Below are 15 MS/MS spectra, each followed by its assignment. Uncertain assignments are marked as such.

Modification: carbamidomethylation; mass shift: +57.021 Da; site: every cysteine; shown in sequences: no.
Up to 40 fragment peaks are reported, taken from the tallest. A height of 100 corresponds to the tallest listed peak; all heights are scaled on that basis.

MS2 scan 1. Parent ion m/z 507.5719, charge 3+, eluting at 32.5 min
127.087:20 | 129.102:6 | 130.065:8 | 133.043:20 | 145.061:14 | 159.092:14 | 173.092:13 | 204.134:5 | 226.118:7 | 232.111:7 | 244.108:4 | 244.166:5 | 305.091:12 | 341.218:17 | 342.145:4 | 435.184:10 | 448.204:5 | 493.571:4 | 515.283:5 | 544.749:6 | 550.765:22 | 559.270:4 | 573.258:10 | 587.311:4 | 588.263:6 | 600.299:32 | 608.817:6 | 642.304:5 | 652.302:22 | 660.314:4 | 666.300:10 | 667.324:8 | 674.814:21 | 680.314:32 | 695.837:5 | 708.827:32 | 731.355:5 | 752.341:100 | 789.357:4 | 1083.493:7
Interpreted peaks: none
What it could be: none found

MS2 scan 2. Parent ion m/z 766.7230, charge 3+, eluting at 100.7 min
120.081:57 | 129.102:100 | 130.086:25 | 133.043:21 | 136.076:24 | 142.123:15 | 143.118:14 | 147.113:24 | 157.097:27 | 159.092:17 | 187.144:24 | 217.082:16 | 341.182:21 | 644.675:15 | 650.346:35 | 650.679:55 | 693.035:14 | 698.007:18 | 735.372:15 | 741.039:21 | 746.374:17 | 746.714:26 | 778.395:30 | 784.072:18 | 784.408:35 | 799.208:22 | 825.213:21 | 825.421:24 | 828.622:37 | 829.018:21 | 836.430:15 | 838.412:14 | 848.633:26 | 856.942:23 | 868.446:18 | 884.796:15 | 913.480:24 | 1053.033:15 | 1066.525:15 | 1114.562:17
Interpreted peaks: none
What it could be: no peptide assigned

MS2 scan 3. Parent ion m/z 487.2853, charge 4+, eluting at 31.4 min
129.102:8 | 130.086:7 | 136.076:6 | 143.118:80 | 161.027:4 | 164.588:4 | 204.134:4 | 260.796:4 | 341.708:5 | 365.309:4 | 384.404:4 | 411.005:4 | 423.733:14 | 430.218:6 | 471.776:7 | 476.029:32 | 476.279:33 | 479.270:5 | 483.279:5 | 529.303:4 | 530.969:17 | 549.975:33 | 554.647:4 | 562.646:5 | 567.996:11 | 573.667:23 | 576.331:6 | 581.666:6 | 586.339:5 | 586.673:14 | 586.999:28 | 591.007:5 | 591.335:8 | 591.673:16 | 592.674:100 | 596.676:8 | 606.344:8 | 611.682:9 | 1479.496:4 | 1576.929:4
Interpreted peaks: none
What it could be: none found

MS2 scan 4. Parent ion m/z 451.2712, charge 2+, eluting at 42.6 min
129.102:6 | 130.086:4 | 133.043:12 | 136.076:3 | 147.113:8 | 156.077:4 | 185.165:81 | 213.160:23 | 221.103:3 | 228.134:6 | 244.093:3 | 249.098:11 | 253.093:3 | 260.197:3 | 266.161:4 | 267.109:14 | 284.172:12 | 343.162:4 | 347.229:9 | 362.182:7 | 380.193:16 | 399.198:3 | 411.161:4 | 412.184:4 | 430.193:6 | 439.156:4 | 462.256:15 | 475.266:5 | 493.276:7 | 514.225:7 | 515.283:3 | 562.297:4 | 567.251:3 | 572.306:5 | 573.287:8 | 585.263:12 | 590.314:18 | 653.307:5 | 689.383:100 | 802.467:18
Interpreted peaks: y1-H2O = 129.102 | y1-NH3 = 130.086 | y1 = 147.113 | a2 = 185.165 | b2 = 213.160 | int(VQ) = 228.134 | int(QD) = 244.093 | y2 = 260.197 | int(VQD) = 343.162 | y3 = 347.229 | int(VQDS) = 430.193 | y4 = 462.256 | y5-H2O = 572.306 | y5-NH3 = 573.287 | y5 = 590.314 | y6 = 689.383 | y7 = 802.467
What it could be:
1. VIVQDSLK: 99%
Modifications: none
Share of listed intensity explained: 68%
Backbone bonds with an ion: 7 of 7

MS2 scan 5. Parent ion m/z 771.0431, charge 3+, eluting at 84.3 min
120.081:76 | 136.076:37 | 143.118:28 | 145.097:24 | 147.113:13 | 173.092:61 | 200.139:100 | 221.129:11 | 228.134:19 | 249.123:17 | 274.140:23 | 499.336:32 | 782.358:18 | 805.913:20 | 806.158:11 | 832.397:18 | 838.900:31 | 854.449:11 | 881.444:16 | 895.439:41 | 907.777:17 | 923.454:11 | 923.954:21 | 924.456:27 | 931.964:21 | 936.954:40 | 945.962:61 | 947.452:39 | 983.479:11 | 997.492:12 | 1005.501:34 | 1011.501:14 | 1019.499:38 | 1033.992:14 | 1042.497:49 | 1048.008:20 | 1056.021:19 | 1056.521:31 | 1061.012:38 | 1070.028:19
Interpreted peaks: none
What it could be: no confident match

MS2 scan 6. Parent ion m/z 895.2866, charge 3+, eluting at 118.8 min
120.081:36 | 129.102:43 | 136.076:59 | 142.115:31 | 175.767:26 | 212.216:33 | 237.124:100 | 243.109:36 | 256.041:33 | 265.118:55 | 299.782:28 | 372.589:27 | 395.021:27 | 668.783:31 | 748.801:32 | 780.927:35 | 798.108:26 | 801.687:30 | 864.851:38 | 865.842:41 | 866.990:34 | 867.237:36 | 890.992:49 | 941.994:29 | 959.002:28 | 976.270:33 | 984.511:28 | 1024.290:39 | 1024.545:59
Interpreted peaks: none
What it could be: no reliable match

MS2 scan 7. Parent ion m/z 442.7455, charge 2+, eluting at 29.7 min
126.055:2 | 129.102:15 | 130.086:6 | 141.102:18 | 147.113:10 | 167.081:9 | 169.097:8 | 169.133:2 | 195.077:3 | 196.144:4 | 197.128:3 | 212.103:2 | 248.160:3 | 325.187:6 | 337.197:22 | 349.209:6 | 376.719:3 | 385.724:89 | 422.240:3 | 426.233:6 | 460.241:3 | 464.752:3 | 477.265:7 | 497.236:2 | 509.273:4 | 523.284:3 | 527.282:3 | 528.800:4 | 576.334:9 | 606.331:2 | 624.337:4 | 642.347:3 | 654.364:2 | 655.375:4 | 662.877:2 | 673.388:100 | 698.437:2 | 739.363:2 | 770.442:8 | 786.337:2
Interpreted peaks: none
What it could be: none found

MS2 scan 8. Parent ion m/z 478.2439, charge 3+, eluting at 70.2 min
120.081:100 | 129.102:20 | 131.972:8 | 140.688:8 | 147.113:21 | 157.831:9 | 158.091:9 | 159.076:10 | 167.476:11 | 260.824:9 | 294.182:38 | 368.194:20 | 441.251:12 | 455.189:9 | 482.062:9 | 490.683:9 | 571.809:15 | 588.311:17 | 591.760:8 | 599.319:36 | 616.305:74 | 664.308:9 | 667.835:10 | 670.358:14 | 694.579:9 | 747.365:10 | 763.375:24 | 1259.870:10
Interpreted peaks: immonium F = 120.081 | y1-H2O = 129.102 | y1 = 147.113 | int(AS) = 159.076 | y2 = 294.182 | y3 = 441.251 | a6 = 588.311 | y5 = 599.319 | b6 = 616.305 | y6 = 670.358 | b7 = 763.375
What it could be:
1. VSRSGEFASAFFK: 98%
Modifications: none
Share of listed intensity explained: 68%
Backbone bonds with an ion: 6 of 12

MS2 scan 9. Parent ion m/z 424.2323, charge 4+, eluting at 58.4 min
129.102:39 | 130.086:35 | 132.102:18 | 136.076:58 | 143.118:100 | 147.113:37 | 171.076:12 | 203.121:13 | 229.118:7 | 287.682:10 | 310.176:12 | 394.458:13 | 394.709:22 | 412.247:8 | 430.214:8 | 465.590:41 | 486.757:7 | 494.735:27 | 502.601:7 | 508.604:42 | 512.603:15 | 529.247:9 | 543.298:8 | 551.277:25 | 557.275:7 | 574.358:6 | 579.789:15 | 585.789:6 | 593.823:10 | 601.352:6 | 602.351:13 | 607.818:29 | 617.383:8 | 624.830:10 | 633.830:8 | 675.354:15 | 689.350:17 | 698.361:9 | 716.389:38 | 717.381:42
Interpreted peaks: none
What it could be: no confident match

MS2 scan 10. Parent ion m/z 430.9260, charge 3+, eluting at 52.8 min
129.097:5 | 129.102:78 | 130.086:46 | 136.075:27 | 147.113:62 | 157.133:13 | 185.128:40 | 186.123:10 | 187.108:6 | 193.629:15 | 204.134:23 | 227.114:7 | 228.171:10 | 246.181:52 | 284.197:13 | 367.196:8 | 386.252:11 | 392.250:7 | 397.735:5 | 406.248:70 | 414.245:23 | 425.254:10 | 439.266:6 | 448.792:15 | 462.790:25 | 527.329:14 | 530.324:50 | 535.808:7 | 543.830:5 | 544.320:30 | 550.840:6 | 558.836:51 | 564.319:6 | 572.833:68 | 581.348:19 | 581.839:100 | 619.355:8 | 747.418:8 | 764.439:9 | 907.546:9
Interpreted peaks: y1-H2O = 129.102 | y1-NH3 = 130.086 | immonium Y = 136.075 | y1 = 147.113 | y2-H2O = 186.123 | y2-NH3 = 187.108 | y2 = 204.134 | b2-NH3 = 227.114 | int(GIL) = 284.197 | y3 = 367.196 | a4 = 386.252 | b7-NH3^2+ = 397.735 | b7^2+ = 406.248 | b4 = 414.245 | precursor-NH3^3+ = 425.254 | y7^2+ = 439.266 | b8^2+ = 462.790 | b5 = 527.329 | b9-NH3^2+ = 535.808 | b9^2+ = 544.320 | b10-NH3^2+ = 564.319 | b10^2+ = 572.833 | y5-NH3 = 619.355 | y6-NH3 = 747.418 | y6 = 764.439 | b8-NH3 = 907.546
What it could be:
1. SRGILQRLYGK: 95%
Modifications: none
Share of listed intensity explained: 60%
Backbone bonds with an ion: 6 of 10

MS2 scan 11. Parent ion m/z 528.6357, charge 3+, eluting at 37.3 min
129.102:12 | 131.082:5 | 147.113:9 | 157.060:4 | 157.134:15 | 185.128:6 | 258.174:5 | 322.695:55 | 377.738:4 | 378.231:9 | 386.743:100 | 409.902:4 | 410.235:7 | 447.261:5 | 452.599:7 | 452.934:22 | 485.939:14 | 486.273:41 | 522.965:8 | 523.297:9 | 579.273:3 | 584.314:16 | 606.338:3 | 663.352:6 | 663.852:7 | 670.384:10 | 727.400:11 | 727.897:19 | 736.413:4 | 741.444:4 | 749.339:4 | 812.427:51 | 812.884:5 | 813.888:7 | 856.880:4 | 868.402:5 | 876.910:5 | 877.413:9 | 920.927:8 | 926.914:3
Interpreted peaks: none
What it could be: unassigned

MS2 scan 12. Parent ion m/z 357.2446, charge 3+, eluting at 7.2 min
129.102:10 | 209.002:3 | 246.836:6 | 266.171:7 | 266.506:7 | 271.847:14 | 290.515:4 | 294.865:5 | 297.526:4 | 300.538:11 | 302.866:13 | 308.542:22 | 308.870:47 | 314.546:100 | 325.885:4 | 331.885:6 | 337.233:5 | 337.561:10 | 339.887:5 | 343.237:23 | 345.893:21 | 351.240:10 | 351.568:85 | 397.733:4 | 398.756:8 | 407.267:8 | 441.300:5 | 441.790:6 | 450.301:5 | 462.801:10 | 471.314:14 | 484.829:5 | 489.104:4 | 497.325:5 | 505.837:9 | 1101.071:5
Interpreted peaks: none
What it could be: none found

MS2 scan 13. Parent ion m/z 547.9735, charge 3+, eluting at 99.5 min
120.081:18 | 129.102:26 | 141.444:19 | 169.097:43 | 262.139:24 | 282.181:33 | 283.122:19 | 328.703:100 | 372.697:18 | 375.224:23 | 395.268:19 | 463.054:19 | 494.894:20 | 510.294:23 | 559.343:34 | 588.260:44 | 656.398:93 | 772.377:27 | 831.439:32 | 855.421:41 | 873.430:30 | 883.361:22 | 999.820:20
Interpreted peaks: immonium F = 120.081 | y1-H2O = 129.102 | int(PA) = 169.097 | y2 = 262.139 | int(LPA) = 282.181 | y6^2+ = 328.703 | y3 = 375.224 | int(LPAL) = 395.268 | int(PALLD) = 510.294 | y5 = 559.343 | b5 = 588.260 | y6 = 656.398 | b7 = 772.377 | b8-H2O = 855.421 | b8 = 873.430
What it could be:
1. MTAHFIATLPALLDK: 99%
Modifications: none
Share of listed intensity explained: 77%
Backbone bonds with an ion: 7 of 14

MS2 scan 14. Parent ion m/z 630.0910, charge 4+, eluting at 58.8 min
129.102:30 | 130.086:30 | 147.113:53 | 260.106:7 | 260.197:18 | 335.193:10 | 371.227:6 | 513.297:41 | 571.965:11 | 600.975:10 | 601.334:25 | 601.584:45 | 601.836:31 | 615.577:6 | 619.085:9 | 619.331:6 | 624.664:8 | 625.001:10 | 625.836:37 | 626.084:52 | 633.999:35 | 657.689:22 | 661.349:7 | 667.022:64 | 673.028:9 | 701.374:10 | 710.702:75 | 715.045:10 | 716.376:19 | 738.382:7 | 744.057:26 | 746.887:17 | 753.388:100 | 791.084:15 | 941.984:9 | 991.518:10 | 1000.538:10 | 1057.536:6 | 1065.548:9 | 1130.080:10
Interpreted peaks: none
What it could be: no reliable match

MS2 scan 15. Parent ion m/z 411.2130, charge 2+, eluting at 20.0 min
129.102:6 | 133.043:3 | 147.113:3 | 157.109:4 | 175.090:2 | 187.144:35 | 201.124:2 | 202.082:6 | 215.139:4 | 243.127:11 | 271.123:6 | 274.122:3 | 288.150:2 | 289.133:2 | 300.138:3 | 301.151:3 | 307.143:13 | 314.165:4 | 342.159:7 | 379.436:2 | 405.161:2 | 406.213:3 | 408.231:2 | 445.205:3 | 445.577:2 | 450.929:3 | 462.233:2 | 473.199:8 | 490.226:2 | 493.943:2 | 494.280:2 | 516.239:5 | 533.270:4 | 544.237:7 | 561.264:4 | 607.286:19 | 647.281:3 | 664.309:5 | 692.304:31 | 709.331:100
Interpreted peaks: y1-H2O = 129.102 | immonium C(cam) = 133.043 | y1 = 147.113 | a2 = 187.144 | b2 = 215.139 | y2-H2O = 289.133 | int(SNV) = 301.151 | y2 = 307.143 | y3 = 406.213 | y5 = 607.286
What it could be:
1. TLSNVCK: 45%

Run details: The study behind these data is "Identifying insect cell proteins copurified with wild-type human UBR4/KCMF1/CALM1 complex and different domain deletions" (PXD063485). The biological material was derived from Trichoplusia ni. Sample details: strain: High Five cells; material: purified recombinant human UBR4/KCMF1/CALM1 complex with copurified insect proteins; extract: HisTrap affinity and size-exclusion purification. Cleavage enzyme: trypsin. Fragmentation was carried out by HCD, with Orbitrap Exploris 480 as the instrument.